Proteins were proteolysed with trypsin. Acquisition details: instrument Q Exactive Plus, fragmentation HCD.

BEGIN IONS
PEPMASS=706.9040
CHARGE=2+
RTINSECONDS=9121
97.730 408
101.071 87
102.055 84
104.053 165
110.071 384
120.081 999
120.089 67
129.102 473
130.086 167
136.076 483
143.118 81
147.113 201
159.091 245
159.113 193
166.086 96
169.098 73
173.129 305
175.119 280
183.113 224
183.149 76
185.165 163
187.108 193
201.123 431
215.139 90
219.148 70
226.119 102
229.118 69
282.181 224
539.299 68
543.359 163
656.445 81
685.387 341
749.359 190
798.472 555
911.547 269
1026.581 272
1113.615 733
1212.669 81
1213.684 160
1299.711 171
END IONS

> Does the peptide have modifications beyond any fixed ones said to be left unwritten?
No, nothing to report.

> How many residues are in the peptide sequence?
The peptide is 13 residues long.

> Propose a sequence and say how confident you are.
ISVSDTPEVPIKK [high]

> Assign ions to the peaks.
ion	m/z
y10	1113.615
y1-H2O	129.102
b2	201.123
a2	173.129
y9	1026.581
y8	911.547
b3-H2O	282.181
b2-H2O	183.113
y1	147.113
y12	1299.711
y1-NH3	130.086
immonium E	102.055
y11	1212.669

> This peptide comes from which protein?
Dual specificity protein phosphatase 15 (Dusp15, Q8R4V2), residues 53 to 65.

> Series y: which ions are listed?
y1, y8, y9, y10, y11 and y12.

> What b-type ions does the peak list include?
b2.